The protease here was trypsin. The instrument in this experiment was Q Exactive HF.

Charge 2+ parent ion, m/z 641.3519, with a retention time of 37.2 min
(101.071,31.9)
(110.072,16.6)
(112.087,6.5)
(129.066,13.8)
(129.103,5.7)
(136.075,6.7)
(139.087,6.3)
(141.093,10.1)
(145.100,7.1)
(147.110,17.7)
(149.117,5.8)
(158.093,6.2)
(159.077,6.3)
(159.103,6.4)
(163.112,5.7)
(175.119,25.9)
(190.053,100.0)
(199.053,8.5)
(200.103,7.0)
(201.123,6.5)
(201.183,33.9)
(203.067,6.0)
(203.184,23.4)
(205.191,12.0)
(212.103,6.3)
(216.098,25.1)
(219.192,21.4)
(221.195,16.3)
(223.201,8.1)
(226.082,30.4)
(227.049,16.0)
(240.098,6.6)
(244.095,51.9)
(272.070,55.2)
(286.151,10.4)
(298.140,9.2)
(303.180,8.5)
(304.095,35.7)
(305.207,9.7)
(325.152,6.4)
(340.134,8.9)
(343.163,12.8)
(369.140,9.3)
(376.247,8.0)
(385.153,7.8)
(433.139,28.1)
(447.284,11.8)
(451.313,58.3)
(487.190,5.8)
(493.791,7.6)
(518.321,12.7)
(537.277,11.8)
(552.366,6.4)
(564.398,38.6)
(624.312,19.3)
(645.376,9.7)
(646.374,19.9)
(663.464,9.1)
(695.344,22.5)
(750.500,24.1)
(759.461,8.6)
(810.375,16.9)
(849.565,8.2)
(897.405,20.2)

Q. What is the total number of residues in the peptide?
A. 8 amino acid residues.

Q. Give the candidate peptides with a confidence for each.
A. {"(+42.01)-M(+15.99)NEVSVIK(+304.21)": "99%"}

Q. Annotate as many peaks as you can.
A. 451.313 = y1 +K(+304.21), 564.398 = y2 +I, 663.464 = y3 +V, 750.500 = y4 +S, 849.565 = y5 +V, 190.053 = b1 +(+42.01)-M(+15.99), 304.095 = b2 +N, 433.139 = b3 +E, 240.098 = b2-CH4SO, 369.140 = b3-CH4SO

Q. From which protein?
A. non-specific serine/threonine protein kinase (AKT2, A0A8C2QXN0), residues 1 to 8.

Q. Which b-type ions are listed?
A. b1, b2 and b3.

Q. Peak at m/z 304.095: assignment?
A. m/z 304.095 is assigned as b2, that is, the first 2 residues (MN), charge 1+.